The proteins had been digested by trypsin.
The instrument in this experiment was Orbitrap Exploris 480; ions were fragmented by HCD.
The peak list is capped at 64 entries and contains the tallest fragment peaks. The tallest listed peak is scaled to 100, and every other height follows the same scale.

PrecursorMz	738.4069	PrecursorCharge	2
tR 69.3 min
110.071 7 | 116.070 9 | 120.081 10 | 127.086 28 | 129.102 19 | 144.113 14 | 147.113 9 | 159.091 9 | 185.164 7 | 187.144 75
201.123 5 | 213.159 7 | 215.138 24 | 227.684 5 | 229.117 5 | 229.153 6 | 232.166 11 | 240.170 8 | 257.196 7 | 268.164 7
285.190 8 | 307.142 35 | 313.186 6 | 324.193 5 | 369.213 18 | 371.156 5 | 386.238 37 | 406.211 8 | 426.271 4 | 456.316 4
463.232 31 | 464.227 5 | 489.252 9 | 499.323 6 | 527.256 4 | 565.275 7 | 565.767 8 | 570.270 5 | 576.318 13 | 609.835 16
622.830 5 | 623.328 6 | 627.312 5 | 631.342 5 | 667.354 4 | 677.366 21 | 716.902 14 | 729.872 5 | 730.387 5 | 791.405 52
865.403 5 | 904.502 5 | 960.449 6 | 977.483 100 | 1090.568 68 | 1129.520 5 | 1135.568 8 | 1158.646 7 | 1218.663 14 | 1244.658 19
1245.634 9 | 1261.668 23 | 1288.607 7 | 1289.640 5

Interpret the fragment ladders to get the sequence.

For precursor m/z 738.4069 and charge 2+: neutral mass 1474.799 Da.

y ladder, read from the C-terminal end, beginning with water plus a proton (19.018):
y1 147.113: +128.095 = K
y2 307.142: +160.029 = C(+57.02)
y3 406.211: +99.069 = V
y4 463.232: +57.021 = G
y5 576.318: +113.086 = L/I
y6 677.366: +101.048 = T
y7 791.405: +114.039 = N
y8 977.483: +186.078 = W
y9 1090.568: +113.085 = L/I
y10 1261.668: +171.100 = K(+43.01)
Remaining mass between the last y ion and MH+: 214.14 = tentatively L/I + T, order unknown

Series: b; read from: N-terminus; start: a proton (1.007):
b2 215.138: +214.131 = tentatively L/I + T, order unknown
b3 386.238: +171.100 = K(+43.01)
b4 499.323: +113.085 = L/I

What the steps support is <214.131>K[Carbamyl]LWNTLGVC[Carbamidomethyl]K; they leave the rest open. I and L are not distinguished.

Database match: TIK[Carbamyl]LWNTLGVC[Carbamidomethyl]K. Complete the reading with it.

- TI: calculated 214.132, observed 214.131
Whole peptide: calculated 1474.797 Da, measured 1474.799.

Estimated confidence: 0.90
Fragment annotation: 129.102 [y1-H2O], 147.113 [y1], 159.091 [W immonium], 187.144 [a2], 215.138 [b2], 257.196 [internal IK[Carbamyl]-CO], 285.190 [internal IK[Carbamyl]], 307.142 [y2], 369.213 [b3-NH3], 386.238 [b3], 406.211 [y3], 463.232 [y4], 489.252 [y8++], 499.323 [b4], 576.318 [y5], 622.830 [y10-NH3++], 623.328 [y10-NH3++ 13C], 631.342 [y10++], 677.366 [y6], 791.405 [y7], 960.449 [y8-NH3], 977.483 [y8], 1090.568 [y9], 1261.668 [y10]